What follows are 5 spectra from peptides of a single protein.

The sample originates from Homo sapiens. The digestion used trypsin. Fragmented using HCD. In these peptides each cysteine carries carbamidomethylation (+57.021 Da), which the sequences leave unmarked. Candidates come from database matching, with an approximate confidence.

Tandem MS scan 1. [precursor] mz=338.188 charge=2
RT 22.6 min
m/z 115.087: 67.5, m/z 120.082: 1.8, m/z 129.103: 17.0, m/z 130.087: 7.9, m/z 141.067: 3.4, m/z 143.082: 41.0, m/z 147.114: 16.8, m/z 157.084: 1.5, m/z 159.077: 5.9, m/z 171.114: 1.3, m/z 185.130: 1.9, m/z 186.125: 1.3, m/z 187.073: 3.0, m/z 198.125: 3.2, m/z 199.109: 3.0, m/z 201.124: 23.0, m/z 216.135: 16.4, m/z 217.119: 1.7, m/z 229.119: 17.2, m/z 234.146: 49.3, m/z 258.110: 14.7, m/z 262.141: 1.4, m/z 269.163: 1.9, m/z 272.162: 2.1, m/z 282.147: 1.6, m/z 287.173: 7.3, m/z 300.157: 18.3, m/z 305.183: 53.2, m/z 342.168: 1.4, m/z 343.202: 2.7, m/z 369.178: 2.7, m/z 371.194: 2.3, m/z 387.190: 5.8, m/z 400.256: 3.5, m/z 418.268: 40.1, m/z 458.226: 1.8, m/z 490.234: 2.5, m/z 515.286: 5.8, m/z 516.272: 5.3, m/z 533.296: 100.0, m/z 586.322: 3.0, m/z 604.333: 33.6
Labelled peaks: y1 = 147.114, y2 = 234.146, y3 = 305.183, y4 = 418.268, y5 = 533.296, y6 = 604.333, b2 = 143.082, b3 = 258.110, b4 = 371.194, y1-H2O = 129.103, y1-NH3 = 130.087, y2-H2O = 216.135, y2-NH3 = 217.119, y3-H2O = 287.173, y4-H2O = 400.256, y4-NH3(2+) = 201.124, y5-H2O = 515.286, y5-NH3 = 516.272, y6-H2O = 586.322, a2 = 115.087, a4 = 343.202, AS-H2O internal = 141.067, AS internal = 159.077, IA internal = 185.130, AD internal = 187.073, DI internal = 229.119, IAS internal = 272.162, ADI internal = 300.157, DIAS internal = 387.190
Candidates:
  AADIASK | near certain

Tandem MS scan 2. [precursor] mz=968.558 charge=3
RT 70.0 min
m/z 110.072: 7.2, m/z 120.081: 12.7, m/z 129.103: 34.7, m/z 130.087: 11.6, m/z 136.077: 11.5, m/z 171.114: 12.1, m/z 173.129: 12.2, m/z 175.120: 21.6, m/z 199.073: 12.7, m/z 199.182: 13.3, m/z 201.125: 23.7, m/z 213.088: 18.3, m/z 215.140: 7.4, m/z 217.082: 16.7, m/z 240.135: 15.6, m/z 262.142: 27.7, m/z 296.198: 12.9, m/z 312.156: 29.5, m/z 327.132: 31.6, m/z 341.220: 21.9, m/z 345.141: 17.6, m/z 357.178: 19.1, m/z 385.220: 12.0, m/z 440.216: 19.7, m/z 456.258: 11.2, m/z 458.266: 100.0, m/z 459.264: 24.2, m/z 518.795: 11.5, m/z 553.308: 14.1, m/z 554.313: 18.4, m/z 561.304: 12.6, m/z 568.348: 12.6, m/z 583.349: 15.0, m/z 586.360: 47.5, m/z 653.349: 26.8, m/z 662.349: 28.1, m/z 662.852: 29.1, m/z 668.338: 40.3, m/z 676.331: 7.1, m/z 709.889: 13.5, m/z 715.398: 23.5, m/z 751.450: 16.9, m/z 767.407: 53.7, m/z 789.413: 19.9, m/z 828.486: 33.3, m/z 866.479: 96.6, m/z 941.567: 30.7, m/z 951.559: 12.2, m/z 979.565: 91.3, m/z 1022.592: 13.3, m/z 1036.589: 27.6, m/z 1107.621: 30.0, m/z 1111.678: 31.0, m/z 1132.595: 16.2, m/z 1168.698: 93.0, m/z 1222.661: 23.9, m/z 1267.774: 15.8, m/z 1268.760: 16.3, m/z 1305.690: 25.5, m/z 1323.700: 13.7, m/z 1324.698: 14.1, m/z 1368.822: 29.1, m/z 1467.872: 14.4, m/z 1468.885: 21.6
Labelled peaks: y2 = 262.142, y4 = 458.266, y5 = 586.360, y6 = 715.398, y7 = 828.486, y8 = 941.567, y10 = 1111.678, y11 = 1168.698, y12 = 1267.774, y13 = 1368.822, y14 = 1467.872, b3 = 385.220, b4 = 456.258, b5 = 553.308, b6 = 668.338, b7 = 767.407, b8 = 866.479, b9 = 979.565, b10 = 1036.589, b10(2+) = 518.795, b11 = 1107.621, b11(2+) = 554.313, b12 = 1222.661, b13 = 1323.700, b13(2+) = 662.349, y1-H2O = 129.103, y1-NH3 = 130.087, y5-H2O = 568.348, b13-H2O = 1305.690, b13-H2O(2+) = 653.349, b14-H2O(2+) = 709.889, a2 = 201.125, IG internal = 171.114, DT-H2O internal = 199.073, PD internal = 213.088, TI internal = 215.140, DT internal = 217.082, PDV internal = 312.156, VIGA internal = 341.220, GADT internal = 345.141, IGAD internal = 357.178, b13(2+) 13C = 662.852, b13 13C = 1324.698, y14 13C = 1468.885
Candidates:
  DLRAPDVVIGADTIVTVGGLILEKPVDK | near certain

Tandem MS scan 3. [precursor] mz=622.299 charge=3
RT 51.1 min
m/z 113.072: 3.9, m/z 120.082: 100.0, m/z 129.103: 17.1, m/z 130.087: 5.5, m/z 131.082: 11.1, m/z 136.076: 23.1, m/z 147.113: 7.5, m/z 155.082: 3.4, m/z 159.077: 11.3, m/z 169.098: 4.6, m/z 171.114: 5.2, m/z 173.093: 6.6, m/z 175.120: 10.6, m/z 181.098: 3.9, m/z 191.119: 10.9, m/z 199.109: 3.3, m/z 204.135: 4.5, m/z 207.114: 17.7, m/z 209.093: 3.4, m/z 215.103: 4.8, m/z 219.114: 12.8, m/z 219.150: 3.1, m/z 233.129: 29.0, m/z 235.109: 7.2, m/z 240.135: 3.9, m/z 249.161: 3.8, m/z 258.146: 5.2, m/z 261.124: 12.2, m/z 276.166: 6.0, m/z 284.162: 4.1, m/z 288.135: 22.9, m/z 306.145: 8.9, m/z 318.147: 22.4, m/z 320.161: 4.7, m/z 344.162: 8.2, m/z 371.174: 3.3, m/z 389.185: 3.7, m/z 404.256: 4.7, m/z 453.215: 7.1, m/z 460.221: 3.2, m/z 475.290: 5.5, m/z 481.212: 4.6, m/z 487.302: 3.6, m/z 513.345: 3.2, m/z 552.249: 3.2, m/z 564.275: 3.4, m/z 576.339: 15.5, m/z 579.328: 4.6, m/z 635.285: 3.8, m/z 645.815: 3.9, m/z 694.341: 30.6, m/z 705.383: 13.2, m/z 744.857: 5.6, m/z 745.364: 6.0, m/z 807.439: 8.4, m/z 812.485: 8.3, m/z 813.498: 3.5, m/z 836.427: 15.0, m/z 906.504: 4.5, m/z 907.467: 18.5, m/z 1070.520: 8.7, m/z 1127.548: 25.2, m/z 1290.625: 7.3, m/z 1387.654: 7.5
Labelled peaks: y1 = 147.113, y3 = 404.256, y4 = 475.290, y5 = 576.339, y6 = 705.383, y7 = 836.427, y8 = 907.467, y9 = 1070.520, y10 = 1127.548, y10(2+) = 564.275, y11 = 1290.625, y11(2+) = 645.815, y12 = 1387.654, y12(2+) = 694.341, y13(2+) = 744.857, b2 = 159.077, b3 = 306.145, y1-H2O = 129.103, y1-NH3 = 130.087, y2-H2O = 258.146, b3-H2O = 288.135, b5-H2O = 460.221, a2 = 131.082, AT-H2O internal = 155.082, TP-CO internal = 171.114, AT internal = 173.093, TP-H2O internal = 181.098, FA-CO internal = 191.119, TP internal = 199.109, SF-CO internal = 207.114, FA internal = 219.114, PY-CO internal = 233.129, SF internal = 235.109, PY internal = 261.124, PYG internal = 318.147, FAT internal = 320.161, PYGY internal = 481.212, PYGYA internal = 552.249, imm F = 120.082, imm Y = 136.076, y13(2+) 13C = 745.364
Candidates:
  ASFATPYGYAMETAKQ[Deamidated]K | near certain

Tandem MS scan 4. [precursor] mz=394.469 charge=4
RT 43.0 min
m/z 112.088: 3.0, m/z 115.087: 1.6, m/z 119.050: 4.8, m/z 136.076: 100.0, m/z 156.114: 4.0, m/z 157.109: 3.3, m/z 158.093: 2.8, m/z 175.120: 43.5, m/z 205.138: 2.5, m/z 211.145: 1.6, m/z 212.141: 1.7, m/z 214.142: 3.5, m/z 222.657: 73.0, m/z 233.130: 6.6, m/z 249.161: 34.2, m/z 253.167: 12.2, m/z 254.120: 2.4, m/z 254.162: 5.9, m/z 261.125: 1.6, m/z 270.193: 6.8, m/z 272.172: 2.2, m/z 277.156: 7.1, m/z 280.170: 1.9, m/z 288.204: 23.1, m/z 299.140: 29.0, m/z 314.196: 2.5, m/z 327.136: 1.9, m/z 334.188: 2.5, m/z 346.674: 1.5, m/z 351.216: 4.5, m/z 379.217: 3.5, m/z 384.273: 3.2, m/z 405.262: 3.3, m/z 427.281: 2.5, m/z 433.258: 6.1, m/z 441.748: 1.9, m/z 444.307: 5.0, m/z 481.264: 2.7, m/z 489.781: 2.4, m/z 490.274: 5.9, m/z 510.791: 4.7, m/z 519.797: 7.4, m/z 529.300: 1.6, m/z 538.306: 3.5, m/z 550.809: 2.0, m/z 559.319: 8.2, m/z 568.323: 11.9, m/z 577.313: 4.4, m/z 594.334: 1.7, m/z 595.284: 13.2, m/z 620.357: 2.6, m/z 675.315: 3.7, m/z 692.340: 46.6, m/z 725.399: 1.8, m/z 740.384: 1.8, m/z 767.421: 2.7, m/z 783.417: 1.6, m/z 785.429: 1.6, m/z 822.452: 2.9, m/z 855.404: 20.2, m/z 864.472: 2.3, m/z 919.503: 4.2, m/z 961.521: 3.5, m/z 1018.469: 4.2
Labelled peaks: y1 = 175.120, y3 = 444.307, y3(2+) = 222.657, y4(2+) = 280.170, y6 = 785.429, y8(2+) = 519.797, y9(2+) = 568.323, y9(3+) = 379.217, b2 = 277.156, y1-H2O = 157.109, y1-NH3 = 158.093, y2-NH3 = 314.196, y3-NH3 = 427.281, y3-NH3(2+) = 214.142, y6-H2O = 767.421, y8-H2O(2+) = 510.791, y9-H2O(2+) = 559.319, a2 = 249.161, YP-CO internal = 233.130, PR internal = 254.162, YP internal = 261.125, LR internal = 270.193, YY-CO internal = 299.140, YY internal = 327.136, PPR internal = 351.216, PPRPE internal = 577.313, PRPED internal = 595.284, PPRPED internal = 692.340, imm R-NH3 = 112.088, imm Y = 136.076
Candidates:
  LYYPPRPEDLRR | near certain

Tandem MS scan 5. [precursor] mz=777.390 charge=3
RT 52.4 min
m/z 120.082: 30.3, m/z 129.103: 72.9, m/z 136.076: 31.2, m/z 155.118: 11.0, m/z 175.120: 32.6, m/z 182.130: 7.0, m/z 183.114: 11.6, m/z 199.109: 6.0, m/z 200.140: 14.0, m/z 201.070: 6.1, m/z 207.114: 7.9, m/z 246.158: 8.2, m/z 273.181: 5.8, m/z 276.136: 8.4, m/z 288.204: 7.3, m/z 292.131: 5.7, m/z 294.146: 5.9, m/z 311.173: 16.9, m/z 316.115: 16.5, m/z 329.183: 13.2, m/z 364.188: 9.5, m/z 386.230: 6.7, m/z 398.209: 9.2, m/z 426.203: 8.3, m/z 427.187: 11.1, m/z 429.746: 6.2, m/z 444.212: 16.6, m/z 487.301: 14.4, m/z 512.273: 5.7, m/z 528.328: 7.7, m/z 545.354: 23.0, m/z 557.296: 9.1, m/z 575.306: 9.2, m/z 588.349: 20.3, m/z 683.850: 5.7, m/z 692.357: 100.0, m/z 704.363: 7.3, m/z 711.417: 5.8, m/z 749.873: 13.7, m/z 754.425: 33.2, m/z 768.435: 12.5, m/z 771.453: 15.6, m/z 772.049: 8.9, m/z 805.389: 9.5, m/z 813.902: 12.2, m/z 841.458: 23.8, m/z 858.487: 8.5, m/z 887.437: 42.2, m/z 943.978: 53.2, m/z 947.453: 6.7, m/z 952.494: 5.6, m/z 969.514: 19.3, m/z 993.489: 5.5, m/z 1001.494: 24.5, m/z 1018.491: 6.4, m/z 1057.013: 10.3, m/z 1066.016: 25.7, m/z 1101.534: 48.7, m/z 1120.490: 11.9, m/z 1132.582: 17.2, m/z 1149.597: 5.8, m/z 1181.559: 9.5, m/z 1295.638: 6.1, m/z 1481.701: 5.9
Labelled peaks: y1 = 175.120, y2 = 288.204, y4 = 545.354, y4(2+) = 273.181, y6 = 771.453, y6(2+) = 386.230, y7 = 858.487, y7(2+) = 429.746, y9(2+) = 575.306, y11(2+) = 692.357, y12(2+) = 749.873, y13(2+) = 813.902, y14(2+) = 887.437, y15(2+) = 943.978, y16(2+) = 1001.494, y17(2+) = 1066.016, y18(2+) = 1101.534, b2 = 200.140, b3 = 329.183, b4 = 444.212, b5 = 557.296, b6 = 704.363, b8 = 947.453, b9 = 1018.491, b10 = 1181.559, y4-NH3 = 528.328, y6-NH3 = 754.425, y7-NH3 = 841.458, y8-NH3 = 969.514, y9-NH3 = 1132.582, y10-NH3 = 1295.638, y11-NH3(2+) = 683.850, y12-NH3 = 1481.701, y13-NH3(2+) = 805.389, y17-H2O(2+) = 1057.013, b2-H2O = 182.130, b2-NH3 = 183.114, b3-H2O = 311.173, b4-H2O = 426.203, b4-NH3 = 427.187, FQ internal = 276.136, YQ internal = 292.131, AED internal = 316.115, imm F = 120.082, imm Y = 136.076
Candidates:
  KAEDLFQDAYYQSPETRLR | near certain

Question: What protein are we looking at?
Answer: Probable bifunctional dTTP/UTP pyrophosphatase/methyltransferase protein (ASMTL, O95671).

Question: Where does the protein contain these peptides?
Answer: ASFATPYGYAMETAKQK (49-65), DLRAPDVVIGADTIVTVGGLILEKPVDK (77-104), LYYPPRPEDLRR (211-222), AADIASK (321-327), KAEDLFQDAYYQSPETRLR (409-427).

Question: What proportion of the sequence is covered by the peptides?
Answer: Sequence coverage is 13% (83 of 621 residues).